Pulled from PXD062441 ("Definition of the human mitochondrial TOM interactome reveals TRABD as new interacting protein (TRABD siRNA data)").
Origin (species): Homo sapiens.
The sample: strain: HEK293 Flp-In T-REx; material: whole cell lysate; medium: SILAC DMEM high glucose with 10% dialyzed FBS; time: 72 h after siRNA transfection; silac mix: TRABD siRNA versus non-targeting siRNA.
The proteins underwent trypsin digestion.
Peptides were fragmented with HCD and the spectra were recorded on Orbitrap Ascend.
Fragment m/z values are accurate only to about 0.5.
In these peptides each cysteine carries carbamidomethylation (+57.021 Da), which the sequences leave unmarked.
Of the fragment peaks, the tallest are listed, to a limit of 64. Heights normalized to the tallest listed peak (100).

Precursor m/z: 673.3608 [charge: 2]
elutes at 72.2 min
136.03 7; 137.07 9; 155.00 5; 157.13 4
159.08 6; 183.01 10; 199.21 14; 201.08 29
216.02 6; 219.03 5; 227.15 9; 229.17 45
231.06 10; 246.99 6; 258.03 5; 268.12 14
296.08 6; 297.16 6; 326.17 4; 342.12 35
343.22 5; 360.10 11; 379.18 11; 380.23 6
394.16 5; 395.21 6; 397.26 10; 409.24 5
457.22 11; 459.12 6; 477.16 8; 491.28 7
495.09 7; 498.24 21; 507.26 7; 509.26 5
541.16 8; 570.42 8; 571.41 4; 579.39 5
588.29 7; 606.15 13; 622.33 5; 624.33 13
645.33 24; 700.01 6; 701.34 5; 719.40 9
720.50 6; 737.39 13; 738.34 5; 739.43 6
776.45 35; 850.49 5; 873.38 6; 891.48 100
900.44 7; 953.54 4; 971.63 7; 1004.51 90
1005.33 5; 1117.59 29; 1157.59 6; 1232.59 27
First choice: LDILDMFTEIK[Label:13C(6)15N(2)]
Certainty: 99%
Formula: C55[13C]6H100N10[15N]2O19S
Calculated monoisotopic mass: 1344.7090 Da
Taxon: Homo sapiens
Peak assignments:
- y1-H2O+, 137.07
- y1+, 155.00
- a2+, 201.08
- b2+, 229.17
- y2+, 268.12
- b3+, 342.12
- y3-H2O+, 379.18
- y3+, 397.26
- y4+, 498.24
- b5+, 570.42
- y5+, 645.33
- b6+, 701.34
- y6+, 776.45
- y7-H2O+, 873.38
- y7+, 891.48
- y8+, 1004.51
- y8+ isotope, 1005.33
- y9+, 1117.59
- y10+, 1232.59